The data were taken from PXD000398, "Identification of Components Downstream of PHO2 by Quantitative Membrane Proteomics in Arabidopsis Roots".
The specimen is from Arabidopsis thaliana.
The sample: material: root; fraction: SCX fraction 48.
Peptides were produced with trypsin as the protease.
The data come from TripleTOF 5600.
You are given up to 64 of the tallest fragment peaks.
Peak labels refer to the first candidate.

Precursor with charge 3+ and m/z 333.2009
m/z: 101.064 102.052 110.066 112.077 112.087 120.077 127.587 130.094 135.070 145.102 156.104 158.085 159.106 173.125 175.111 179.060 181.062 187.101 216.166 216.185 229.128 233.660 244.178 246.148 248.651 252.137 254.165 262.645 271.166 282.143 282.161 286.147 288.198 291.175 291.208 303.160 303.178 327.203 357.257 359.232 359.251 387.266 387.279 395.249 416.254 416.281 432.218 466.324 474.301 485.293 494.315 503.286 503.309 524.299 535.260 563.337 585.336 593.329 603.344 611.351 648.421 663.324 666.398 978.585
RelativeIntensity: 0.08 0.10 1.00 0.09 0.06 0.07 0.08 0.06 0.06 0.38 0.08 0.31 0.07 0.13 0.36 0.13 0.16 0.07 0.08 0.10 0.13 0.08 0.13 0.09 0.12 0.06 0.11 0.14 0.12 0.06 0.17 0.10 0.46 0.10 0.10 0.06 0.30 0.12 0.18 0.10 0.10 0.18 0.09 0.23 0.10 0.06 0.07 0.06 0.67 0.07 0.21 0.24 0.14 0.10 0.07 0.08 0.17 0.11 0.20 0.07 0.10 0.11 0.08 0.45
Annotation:
| m/z | ion |
|---|---|
| 474.301 | y4+ |
| 288.198 | y2+ |
| 395.249 | b2+ |
| 603.344 | y5+ |
| 387.266 | y3+ |
| 282.161 | b1+ |
| 585.336 | y5-H2O+ |
| 262.645 | b3++ |
| 327.203 | precursor-H2O+++ |
| 524.299 | b3+ |
| 112.087 | immonium R-NH3 |
Matches:
* (+144.10)-HLESVIR [80%]
* (+144.10)-HLESVLR [10%]